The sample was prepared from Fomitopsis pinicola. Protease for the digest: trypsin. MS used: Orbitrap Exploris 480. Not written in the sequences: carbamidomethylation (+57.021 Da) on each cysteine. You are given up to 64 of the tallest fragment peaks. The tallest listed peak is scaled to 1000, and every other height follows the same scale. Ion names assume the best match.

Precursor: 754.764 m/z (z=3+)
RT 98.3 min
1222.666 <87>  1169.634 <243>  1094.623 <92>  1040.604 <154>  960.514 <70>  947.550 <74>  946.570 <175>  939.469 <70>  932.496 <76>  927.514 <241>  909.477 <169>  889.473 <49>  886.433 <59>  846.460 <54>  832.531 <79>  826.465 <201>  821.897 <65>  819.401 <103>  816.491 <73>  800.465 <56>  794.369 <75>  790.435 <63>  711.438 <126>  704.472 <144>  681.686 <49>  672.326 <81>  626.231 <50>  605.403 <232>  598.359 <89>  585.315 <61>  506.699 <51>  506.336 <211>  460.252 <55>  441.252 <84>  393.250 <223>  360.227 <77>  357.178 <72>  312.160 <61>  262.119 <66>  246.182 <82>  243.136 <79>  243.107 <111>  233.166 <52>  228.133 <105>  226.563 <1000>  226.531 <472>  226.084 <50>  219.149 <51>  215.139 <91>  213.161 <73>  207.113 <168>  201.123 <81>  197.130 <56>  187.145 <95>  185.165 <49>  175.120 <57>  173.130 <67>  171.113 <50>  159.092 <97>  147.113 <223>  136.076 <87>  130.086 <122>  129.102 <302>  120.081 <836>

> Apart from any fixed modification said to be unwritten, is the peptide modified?
No modification to report.

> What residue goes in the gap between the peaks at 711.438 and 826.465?
gap=115.027; residue=aspartate (D); residue mass=115.027

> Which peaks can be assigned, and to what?
120.081 (immonium F) | 129.102 (y1-H2O) | 130.086 (y1-NH3) | 147.113 (y1) | 185.165 (int(VI-CO)) | 187.145 (int(TL-CO)) | 197.130 (y3 2+) | 213.161 (int(VI)) | 215.139 (int(TL)) | 228.133 (int(LN)) | 243.107 (int(NQ)) | 243.136 (b4 2+) | 246.182 (y2) | 262.119 (int(FN)) | 357.178 (int(LNE)) | 360.227 (int(VIF)) | 393.250 (y3) | 506.336 (y4) | 585.315 (b10 2+) | 598.359 (b5) | 605.403 (y5) | 704.472 (y6) | 711.438 (b6) | 826.465 (b7) | 832.531 (y7) | 927.514 (b8) | 946.570 (y8) | 1040.604 (b9) | 1169.634 (b10) | 1222.666 (y10)

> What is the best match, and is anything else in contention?
KLNELLDTLEFNQVVIFVK
Estimated confidence: very high, 99%

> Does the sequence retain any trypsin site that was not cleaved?
missed=1; after K1.

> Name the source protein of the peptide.
ATP-dependent RNA helicase SUB2 (DAEQUDRAFT_728897, A0A165P1T7, Daedalea quercina), residues 293 to 311 (shared; other genes: 1).